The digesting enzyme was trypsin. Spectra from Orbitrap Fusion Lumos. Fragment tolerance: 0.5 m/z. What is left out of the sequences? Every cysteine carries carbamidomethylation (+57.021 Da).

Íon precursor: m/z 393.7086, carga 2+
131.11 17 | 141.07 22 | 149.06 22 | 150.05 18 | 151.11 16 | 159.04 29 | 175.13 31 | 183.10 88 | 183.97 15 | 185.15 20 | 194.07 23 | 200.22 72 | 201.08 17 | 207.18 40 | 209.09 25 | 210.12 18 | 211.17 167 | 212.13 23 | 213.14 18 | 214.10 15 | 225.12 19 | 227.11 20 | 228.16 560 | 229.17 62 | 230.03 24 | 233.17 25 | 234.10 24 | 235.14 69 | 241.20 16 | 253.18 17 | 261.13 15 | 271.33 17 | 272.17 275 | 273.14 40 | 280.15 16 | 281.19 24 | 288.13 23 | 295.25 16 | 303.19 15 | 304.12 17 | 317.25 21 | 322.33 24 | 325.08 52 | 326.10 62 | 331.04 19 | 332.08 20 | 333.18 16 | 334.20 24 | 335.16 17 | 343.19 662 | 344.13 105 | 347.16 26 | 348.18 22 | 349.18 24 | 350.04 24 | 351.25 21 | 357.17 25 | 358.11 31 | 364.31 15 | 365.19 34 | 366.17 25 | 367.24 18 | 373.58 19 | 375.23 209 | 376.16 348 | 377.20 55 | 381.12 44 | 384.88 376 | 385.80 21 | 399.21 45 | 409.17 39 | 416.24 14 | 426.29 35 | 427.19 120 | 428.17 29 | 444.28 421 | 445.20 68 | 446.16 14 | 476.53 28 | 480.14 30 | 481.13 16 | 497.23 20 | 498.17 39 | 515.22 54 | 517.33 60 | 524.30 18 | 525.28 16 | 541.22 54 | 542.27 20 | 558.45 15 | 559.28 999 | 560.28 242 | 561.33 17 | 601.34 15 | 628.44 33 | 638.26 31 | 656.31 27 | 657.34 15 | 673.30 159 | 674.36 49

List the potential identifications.
LNDTAPR (99%)

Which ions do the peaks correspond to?
y1+ 175.13 | a2+ 200.22 | b2-NH3+ 211.17 | b2+ 228.16 | y2+ 272.17 | y3+ or b3+ 343.19 | prec-H2O++ 384.88 | b4-NH3+ or y4-NH3+ 427.19 | y4+ 444.28 | y4+ M+1 445.20 | b5-NH3+ 498.17 | b5+ 515.22 | y5+ 559.28 | y5+ M+1 560.28 | y6-NH3+ 656.31 | y6-NH3+ M+1 657.34 | y6+ 673.30 | y6+ M+1 674.36

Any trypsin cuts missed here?
No.

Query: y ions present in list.
y1, y2, y4, y5 and y6.

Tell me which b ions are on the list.
b2 and b5.